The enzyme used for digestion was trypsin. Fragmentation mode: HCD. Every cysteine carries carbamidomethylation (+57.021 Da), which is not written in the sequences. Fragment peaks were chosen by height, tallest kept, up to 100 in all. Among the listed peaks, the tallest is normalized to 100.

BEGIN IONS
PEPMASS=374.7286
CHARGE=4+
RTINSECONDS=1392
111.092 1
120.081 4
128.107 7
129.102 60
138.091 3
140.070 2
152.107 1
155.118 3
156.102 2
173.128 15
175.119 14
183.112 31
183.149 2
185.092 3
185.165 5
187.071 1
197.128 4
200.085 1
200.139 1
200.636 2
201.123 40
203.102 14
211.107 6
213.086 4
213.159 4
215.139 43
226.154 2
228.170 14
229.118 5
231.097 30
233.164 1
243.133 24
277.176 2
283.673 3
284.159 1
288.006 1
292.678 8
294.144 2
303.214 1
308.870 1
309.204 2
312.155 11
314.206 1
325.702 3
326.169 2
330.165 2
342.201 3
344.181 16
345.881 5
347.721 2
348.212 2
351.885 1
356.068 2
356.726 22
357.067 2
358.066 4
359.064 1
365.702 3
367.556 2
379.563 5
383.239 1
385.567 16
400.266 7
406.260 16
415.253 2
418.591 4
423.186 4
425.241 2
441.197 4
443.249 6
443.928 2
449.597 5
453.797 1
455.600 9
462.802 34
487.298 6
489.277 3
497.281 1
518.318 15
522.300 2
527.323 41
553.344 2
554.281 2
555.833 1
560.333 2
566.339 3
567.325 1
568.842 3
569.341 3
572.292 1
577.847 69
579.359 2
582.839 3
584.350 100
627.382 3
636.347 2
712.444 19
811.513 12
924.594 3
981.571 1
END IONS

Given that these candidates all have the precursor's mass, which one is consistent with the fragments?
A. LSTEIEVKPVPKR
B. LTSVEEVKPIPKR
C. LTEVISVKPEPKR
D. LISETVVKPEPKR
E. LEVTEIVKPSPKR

Select E (LEVTEIVKPSPKR).

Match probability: 99%
Matched peaks: 584.350 y5, 577.847 y10++, 215.139 a2, 527.323 y9++, 201.123 internal VT, 462.802 y8++, 183.112 internal VT-H2O, 231.097 internal TE, 243.133 b2, 356.726 y6++, 712.444 y6, 385.567 y10+++, 344.181 internal TEI, 406.260 y7++, 518.318 y9-H2O++, 173.128 internal VT-CO, 175.119 y1, 228.170 internal VK, 203.102 internal TE-CO, 811.513 y7, 312.155 internal EVT-H2O, 292.678 y5++, 400.266 y3, 443.249 b4, 211.107 internal EV-H2O, 487.298 y4, 229.118 internal EV, 185.165 internal IV-CO, 418.591 y11+++, 213.086 internal TE-H2O, 213.159 internal IV, 924.594 y8, 569.341 y10-H2O++ M+1, 283.673 y5-H2O++, 342.201 b3, 566.339 y5-H2O, 568.842 y10-H2O++, 627.382 y11++, 185.092 internal PS, 415.253 a4, 348.212 y6-NH3++, 554.281 b5-H2O, 200.636 y3++, 330.165 internal EVT, 425.241 b4-H2O, 226.154 internal KP, 326.169 internal TEI-H2O, 347.721 y6-H2O++, 309.204 y8+++ M+1, 351.885 y9+++, 308.870 y8+++, 383.239 y3-NH3, 567.325 y5-NH3, 303.214 y2, 453.797 y8-H2O++, 572.292 b5, 314.206 a3